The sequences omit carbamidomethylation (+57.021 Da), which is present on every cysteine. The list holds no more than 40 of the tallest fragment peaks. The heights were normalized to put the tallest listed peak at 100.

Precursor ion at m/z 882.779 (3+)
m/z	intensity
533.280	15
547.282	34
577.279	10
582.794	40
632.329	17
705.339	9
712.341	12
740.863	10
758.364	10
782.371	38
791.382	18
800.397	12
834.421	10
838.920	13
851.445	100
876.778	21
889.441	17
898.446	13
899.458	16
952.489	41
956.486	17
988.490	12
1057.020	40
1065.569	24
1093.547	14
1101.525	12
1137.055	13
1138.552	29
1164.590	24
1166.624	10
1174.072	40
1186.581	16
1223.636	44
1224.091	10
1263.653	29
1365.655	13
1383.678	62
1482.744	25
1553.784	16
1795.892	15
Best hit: SLVAYHEVGHAVCGTLTPGHDAVQK, 99%
PTMs: only the fixed ones
Molecular formula: C115H180N34O36S
Explained intensity: 91%
Cleavages seen: 18 of 24
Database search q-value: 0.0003
Residues the ladder does not order: S1-V3, P18-D21, Q24-K25
Annotated peaks: y8 = 851.445, y9 = 952.489, y10 = 1065.569, y11 = 1166.624, y12 = 1223.636, y13 = 1383.678, y14 = 1482.744, y15 = 1553.784, y19 2+ = 988.490, y20 2+ = 1057.020, y21 2+ = 1138.552, y22 2+ = 1174.072, b7 = 800.397, b8 = 899.458, b9 = 956.486, b10 = 1093.547, b10 2+ = 547.282, b11 = 1164.590, b11 2+ = 582.794, b12 = 1263.653, b12 2+ = 632.329, b13 2+ = 712.341, b14 2+ = 740.863, b15 2+ = 791.382, b17 = 1795.892, b17 2+ = 898.446, b21 2+ = 1101.525, b22 2+ = 1137.055, b23 2+ = 1186.581, y8-NH3 = 834.421, y13-H2O = 1365.655, b16-H2O 2+ = 838.920, b17-H2O 2+ = 889.441, precursor-H2O 3+ = 876.778, internal PGHDAV = 577.279

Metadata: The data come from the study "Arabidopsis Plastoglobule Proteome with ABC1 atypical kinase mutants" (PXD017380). The sample was obtained from Arabidopsis thaliana. The study asks how loss of ABC1 atypical kinases changes the protein composition of chloroplast plastoglobules and thylakoids in Arabidopsis. Wild type and null mutants abc1k1, abc1k3 and abc1k6 were grown on soil, and plastoglobule and thylakoid proteins were separated on two gels (biological replicates). Each lane was cut into gel slices and analysed by label-free LC-MS/MS. The sample: strain: Col-0; time: 2.5 weeks growth; medium: soil, 16 hour photoperiod. Digestion was done with trypsin. What were the spectra measured on? Q Exactive.